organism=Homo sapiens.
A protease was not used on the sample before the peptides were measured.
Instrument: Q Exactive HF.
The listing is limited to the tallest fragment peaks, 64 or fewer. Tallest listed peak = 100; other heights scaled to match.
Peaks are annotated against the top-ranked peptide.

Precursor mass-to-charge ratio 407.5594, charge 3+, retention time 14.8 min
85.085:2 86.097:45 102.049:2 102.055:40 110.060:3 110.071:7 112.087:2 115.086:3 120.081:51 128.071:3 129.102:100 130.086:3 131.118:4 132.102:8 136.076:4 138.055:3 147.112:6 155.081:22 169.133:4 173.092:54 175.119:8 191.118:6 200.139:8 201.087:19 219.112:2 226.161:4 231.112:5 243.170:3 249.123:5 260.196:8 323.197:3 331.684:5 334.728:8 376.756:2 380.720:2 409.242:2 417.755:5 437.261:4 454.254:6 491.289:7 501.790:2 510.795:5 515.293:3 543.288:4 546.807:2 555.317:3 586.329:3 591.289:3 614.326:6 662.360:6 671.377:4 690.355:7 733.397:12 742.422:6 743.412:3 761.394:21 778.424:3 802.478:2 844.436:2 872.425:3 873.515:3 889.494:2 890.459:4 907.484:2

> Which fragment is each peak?
y1 at 132.10, y2 at 260.20, y7 at 802.48, y8 at 873.52, y8 2+ at 437.26, y9 2+ at 510.80, b2 at 201.09, y2-NH3 at 243.17, y9-H2O 2+ at 501.79, b8-H2O at 872.43, a2 at 173.09, Imm-L/I at 86.10, Imm-E at 102.06, Imm-R-NH3 at 112.09, Imm-F at 120.08

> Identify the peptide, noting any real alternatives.
  AEFAERSVAKL [0.99]